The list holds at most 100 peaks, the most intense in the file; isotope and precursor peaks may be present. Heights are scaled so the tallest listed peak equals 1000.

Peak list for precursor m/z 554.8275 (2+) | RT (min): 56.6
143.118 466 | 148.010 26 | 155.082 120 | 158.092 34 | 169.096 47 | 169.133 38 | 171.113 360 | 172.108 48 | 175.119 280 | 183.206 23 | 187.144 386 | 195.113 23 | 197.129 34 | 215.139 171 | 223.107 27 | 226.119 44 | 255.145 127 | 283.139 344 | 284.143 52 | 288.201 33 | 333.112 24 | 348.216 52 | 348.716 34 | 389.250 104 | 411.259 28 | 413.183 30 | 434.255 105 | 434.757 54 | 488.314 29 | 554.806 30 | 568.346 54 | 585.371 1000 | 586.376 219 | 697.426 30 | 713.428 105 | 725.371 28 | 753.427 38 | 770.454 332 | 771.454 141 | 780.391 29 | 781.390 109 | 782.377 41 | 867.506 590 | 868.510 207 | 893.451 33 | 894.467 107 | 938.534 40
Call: GLAPGQPVTLR
Chance of being right: 0.99
PTMs: none
Calculated monoisotopic mass: 1107.6400 Da
Measured neutral mass: 1107.640 Da
Peak annotations: 175.12 = y1 +R, 288.20 = y2 +L, 389.25 = y3 +T, 488.31 = y4 +V, 585.37 = y5 +P, 713.43 = y6 +Q, 770.45 = y7 +G, 867.51 = y8 +P, 434.26 = y8++, 938.53 = y9 +A, 171.11 = b2 +GL, 158.09 = y1-NH3, 568.35 = y5-NH3, 348.22 = y6-H2O++, 753.43 = y7-NH3, 143.12 = a2, 155.08 = int(PG), 169.10 = int(AP), 169.13 = int(PV-CO), 187.14 = int(TL-CO), 197.13 = int(PV), 215.14 = int(TL), 226.12 = int(QP), 283.14 = int(PGQ), 411.26 = int(PVTL), 284.14 = int(PGQ) M+1, 348.72 = y6-H2O++ M+1, 434.76 = y8++ M+1, 586.38 = y5 M+1, 771.45 = y7 M+1, 868.51 = y8 M+1

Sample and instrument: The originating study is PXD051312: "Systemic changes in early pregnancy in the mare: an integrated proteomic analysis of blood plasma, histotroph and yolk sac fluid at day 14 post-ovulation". The sample was obtained from Equus caballus. Enzymatic digestion was performed using trypsin. The experiment used HCD for fragmentation.